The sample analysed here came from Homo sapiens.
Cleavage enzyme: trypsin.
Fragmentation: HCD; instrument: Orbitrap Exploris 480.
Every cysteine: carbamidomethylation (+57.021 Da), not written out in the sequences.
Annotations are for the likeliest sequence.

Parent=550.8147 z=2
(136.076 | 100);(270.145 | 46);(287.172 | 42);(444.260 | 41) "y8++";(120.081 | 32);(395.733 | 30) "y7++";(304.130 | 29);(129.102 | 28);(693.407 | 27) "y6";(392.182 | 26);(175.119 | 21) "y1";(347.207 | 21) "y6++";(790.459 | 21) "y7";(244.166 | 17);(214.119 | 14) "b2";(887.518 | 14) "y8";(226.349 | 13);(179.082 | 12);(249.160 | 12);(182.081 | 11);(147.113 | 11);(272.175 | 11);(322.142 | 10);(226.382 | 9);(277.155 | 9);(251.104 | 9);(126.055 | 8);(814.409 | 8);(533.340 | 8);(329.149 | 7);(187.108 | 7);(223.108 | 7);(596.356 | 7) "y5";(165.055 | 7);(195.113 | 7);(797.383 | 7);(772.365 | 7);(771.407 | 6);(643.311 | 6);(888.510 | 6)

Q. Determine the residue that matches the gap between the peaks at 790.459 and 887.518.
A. The spacing of 97.059 matches proline (P), whose residue mass is 97.053.

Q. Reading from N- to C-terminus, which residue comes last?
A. It is arginine (R).

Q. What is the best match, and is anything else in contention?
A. VNPPPPPQVR
Confidence: 99%
Other candidates: -

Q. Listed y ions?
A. y1, y5, y6, y7 and y8.

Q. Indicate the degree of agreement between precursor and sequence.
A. The m/z should be 550.8142 in theory, so the error is +0.9 ppm.

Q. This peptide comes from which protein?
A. Serine/threonine-protein kinase LATS1 (LATS1, O95835), residues 234 to 243.